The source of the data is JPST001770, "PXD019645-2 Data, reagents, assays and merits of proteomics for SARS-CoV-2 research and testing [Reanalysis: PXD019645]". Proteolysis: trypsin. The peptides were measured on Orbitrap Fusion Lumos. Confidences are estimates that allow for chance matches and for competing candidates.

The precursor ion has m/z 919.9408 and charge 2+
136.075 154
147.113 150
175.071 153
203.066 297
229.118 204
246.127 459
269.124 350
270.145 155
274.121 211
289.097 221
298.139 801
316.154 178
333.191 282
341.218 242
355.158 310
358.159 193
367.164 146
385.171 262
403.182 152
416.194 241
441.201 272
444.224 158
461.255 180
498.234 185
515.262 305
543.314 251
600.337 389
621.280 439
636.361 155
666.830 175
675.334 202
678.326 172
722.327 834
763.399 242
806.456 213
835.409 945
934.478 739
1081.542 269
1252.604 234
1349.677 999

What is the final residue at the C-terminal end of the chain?
Lysine, symbol K.

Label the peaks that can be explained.
y1 at 147.113, y2 at 333.191, y3 at 461.255, y4 at 621.280, y5 at 722.327, y6 at 835.409, y7 at 934.478, y8 at 1081.542, y10 at 1252.604, y11 at 1349.677, y11^2 at 675.334, b2 at 203.066, b3 at 316.154, b4 at 403.182, y3-NH3 at 444.224, y11-NH3^2 at 666.830, b3-H2O at 298.139, b4-H2O at 385.171, a2 at 175.071, int. PGN at 269.124, int. C(+57.02)Q at 289.097, int. PGNF at 416.194, int. PGNFV at 515.262

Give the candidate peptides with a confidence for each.
#1 DSLSSPGNFVLTC(+57.02)QWK, probability 99%